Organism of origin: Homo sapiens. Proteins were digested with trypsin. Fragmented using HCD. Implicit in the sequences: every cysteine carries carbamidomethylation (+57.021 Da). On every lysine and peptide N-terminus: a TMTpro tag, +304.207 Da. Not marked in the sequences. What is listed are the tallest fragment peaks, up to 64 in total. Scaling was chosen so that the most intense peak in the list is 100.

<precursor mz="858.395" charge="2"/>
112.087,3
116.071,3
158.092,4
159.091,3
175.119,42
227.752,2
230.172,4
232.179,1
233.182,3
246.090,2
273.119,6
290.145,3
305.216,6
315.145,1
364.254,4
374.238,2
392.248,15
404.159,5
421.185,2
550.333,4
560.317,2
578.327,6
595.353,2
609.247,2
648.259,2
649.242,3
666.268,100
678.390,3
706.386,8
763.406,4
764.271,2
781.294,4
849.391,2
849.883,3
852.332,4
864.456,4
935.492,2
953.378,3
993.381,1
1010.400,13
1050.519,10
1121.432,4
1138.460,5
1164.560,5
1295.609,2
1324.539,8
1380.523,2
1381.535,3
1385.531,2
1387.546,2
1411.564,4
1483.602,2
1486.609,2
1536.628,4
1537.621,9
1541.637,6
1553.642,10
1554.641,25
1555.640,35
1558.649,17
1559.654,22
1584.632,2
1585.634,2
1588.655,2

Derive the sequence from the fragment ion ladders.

Precursor at m/z 858.395 and 2+, hence neutral mass 1714.775 Da.

y series, read from the C-terminus, starting from water plus a proton (19.018):
y1 175.119: +156.101 = R
y2 290.145: +115.026 = D
y3 421.185: +131.040 = M
y5 609.247: +188.062 = a gap that may be G + M, or S + T (this step gives no order)
y6 666.268: +57.021 = G
y7 781.294: +115.026 = D
y8 852.332: +71.038 = A
y9 953.378: +101.046 = T
y10 1010.400: +57.022 = G
y11 1138.460: +128.060 = Q
y12 1324.539: +186.079 = W
Mass difference, last y ion to MH+: 391.24 = S with the terminal +304.21

b series, reading in from the N-terminus, initial value a proton (1.007):
b1 392.248: +391.241 = S with the terminal +304.21
b2 578.327: +186.079 = W
b3 706.386: +128.059 = Q
b4 763.406: +57.020 = G
b5 864.456: +101.050 = T
b6 935.492: +71.036 = A
b7 1050.519: +115.027 = D
b(n) 1164.560: +114.041 = tentatively N, or G + G
b(n) 1295.609: +131.049 = M
Difference between MH+ less water and the last b ion: 402.16 = an unassigned stretch

Across the two ladders, b 1164.560 to the complement of y 609.247: 57.02 = G

Assigned peptide SWQGTADGGMMDR, theoretical mass 1714.773 Da.

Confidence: firm, 99%
Peak assignments: y1 at 175.119, y2 at 290.145, y3 at 421.185, y5 at 609.247, y6 at 666.268, y7 at 781.294, y8 at 852.332, y9 at 953.378, y10 at 1010.400, y11 at 1138.460, y12 at 1324.539, b1 at 392.248, b2 at 578.327, b3 at 706.386, b4 at 763.406, b5 at 864.456, b6 at 935.492, b7 at 1050.519, b9 at 1164.560, b10 at 1295.609, y1-NH3 at 158.092, y2-NH3 at 273.119, y3-NH3 at 404.159, y6-H2O at 648.259, y6-NH3 at 649.242, y7-NH3 at 764.271, y10-NH3 at 993.381, y11-NH3 at 1121.432, b2-H2O at 560.317, a1 at 364.254, a2 at 550.333, a3 at 678.390, precursor-H2O^2+ at 849.391, precursor-NH3^2+ at 849.883, int(GGM) at 246.090, int(WQ) at 315.145, imm(R-NH3) at 112.087, imm(W) at 159.091, cleaved tag at 305.216